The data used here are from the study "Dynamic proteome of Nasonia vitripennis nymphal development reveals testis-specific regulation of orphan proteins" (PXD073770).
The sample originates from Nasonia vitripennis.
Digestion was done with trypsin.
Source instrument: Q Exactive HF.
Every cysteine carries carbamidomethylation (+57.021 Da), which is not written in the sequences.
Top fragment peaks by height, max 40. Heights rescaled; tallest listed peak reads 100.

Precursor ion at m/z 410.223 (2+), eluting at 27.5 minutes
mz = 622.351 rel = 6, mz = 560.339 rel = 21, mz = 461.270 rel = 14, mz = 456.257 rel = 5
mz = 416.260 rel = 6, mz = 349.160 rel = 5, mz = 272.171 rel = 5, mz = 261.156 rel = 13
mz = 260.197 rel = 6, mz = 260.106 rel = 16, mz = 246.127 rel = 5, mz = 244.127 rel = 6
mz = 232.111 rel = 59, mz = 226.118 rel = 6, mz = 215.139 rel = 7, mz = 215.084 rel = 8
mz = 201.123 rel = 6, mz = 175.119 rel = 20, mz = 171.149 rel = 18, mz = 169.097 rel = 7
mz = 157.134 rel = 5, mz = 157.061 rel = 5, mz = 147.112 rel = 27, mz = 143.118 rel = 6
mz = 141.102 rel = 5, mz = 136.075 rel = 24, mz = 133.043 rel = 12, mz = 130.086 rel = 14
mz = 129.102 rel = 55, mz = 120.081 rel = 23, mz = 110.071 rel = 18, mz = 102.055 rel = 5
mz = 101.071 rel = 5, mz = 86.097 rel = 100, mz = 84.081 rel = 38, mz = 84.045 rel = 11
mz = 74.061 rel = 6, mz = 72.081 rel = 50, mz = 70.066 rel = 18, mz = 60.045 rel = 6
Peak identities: y1 = 147.112, y2 = 261.156, y4 = 461.270, y5 = 560.339, b2 = 260.106, y1-H2O = 129.102, y1-NH3 = 130.086, y2-NH3 = 244.127, a1 = 133.043, a2 = 232.111, internal SL = 201.123, immonium S = 60.045, immonium V = 72.081, immonium K-NH3 = 84.081, immonium L/I = 86.097
Call: CVVSLNK
Conf.: 0.98
Mods: only the fixed ones; Formula: C34H62N10O11S; Theoretical neutral mass: 818.4320 Da; Intensity explained: 65%; Precursor neutral mass: 818.431 Da; Residues the ladder does not order: C1-V2, S4-L5